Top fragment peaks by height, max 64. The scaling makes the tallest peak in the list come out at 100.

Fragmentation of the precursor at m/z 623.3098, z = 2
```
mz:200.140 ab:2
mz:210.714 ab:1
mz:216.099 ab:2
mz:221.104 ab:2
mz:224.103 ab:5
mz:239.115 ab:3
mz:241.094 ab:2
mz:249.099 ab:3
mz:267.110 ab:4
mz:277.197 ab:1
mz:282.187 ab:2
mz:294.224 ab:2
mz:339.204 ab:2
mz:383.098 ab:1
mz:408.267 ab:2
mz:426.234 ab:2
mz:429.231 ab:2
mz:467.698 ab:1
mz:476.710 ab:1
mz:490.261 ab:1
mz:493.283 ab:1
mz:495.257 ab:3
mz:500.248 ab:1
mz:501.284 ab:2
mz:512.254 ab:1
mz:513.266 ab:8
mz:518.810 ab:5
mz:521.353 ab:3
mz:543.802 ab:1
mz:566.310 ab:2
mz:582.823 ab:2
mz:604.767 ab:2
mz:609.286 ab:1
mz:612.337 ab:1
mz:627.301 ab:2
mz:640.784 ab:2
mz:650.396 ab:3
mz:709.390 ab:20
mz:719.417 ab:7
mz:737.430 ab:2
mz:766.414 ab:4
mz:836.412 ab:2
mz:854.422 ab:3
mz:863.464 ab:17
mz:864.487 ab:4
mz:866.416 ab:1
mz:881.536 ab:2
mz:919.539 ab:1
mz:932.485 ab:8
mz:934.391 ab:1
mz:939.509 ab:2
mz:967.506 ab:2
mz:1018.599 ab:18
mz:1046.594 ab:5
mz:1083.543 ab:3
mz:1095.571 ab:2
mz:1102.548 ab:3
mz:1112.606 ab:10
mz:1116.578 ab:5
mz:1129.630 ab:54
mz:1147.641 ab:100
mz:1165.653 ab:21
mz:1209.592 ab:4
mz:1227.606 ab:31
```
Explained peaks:
* 239.12 = a2
* 249.10 = b2-H2O
* 267.11 = b2
* 277.20 = y2-NH3
* 294.22 = y2
* 408.27 = y3
* 429.23 = b3
* 467.70 = b7-H2O++
* 490.26 = y7++
* 521.35 = y4
* 627.30 = b5-H3PO4
* 650.40 = y5
* 719.42 = y6-H3PO4
* 854.42 = b7-H3PO4
* 881.54 = y7-H3PO4
* 934.39 = b7-H2O
* 967.51 = b8-H3PO4
* 1018.60 = y8-H3PO4
* 1116.58 = y8
Best match: EHR(+6)S(ph)ELNLR(+6)
Estimated confidence: 99%
Theoretical neutral mass: 1244.6066 Da
Share of listed intensity explained: 16%
Bond coverage: 7 of 8
Protein: Glucose-6-phosphate isomerase (GPI, P06744)
Position in protein: 19-27
Observed mass: 1244.605 Da
Order taken from the database: L8-R9

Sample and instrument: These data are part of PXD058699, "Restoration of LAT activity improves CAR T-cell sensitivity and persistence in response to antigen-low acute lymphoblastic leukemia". Material from Homo sapiens was analysed. Protein digestion was performed with trypsin. Instrument = Q Exactive HF-X. The software merged each recognised isotope cluster into one peak at charge 1.